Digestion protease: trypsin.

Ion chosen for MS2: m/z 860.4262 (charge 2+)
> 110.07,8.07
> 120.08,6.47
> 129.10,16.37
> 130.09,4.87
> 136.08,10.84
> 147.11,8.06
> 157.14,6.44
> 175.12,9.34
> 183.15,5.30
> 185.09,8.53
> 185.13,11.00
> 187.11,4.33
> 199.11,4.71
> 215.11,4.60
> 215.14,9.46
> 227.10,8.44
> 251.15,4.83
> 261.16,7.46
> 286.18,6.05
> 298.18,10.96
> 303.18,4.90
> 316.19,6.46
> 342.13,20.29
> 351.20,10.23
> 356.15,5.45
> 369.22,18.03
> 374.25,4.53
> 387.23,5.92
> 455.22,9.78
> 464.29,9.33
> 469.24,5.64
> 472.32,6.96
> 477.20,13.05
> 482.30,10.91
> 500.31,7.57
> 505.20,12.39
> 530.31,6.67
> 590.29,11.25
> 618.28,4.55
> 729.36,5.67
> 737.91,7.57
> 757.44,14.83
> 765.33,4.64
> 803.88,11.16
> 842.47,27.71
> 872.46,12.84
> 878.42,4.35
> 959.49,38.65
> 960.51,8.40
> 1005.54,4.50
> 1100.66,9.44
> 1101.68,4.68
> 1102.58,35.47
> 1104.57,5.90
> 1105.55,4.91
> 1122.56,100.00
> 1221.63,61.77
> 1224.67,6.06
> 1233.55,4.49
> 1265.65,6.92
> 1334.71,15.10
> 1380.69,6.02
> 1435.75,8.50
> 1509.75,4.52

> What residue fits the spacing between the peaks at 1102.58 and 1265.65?
The distance between the peaks is 163.07, which fits the residue mass of tyrosine (Y), 163.06.

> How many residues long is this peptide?
Residue count: 14.

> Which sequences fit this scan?
IPEDYPYPEEILNK (prob. 0.99)

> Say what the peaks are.
129.10 y1-H2O | 130.09 y1-NH3 | 136.08 imm(Y) | 147.11 y1 | 183.15 a2 | 261.16 y2 | 342.13 internal PED | 356.15 internal PEE | 374.25 y3 | 455.22 b4 | 469.24 internal PEEI | 505.20 internal PEDY | 590.29 a5 | 618.28 b5 | 803.88 y13^2 | 842.47 y7 | 1005.54 y8 | 1102.58 y9 | 1233.55 b10 | 1265.65 y10 | 1380.69 y11 | 1509.75 y12

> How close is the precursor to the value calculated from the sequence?
Since the calculated m/z is 860.4274, the error works out to -1.4 ppm.

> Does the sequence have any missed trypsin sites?
Count: 0.